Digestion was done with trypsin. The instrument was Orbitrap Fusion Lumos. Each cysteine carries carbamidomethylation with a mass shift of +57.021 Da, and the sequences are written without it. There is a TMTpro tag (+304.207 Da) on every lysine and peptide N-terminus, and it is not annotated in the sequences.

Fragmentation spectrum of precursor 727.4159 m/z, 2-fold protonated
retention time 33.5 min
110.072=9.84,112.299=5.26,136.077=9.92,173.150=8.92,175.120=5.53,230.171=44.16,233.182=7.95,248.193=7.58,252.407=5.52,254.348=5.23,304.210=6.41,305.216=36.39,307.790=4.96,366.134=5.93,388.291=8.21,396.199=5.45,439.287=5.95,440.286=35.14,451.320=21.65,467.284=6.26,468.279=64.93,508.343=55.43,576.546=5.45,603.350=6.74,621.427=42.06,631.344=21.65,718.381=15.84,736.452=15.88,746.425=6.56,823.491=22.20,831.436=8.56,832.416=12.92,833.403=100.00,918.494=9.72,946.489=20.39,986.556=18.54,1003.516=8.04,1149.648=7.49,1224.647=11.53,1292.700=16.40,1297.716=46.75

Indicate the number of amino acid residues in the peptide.
Residue count: 7.

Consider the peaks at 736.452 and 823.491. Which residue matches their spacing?
Gap 87.039: serine (S), residue mass 87.032.

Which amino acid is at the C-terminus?
Lysine [K].

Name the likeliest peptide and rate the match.
YYSDIGK
P(correct): 0.99

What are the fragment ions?
136.077 imm(Y)
305.216 intact tag
440.286 a1
451.320 y1
468.279 b1
508.343 y2
603.350 a2
621.427 y3
631.344 b2
718.381 b3
736.452 y4
823.491 y5
833.403 b4
918.494 a5
946.489 b5
986.556 y6
1003.516 b6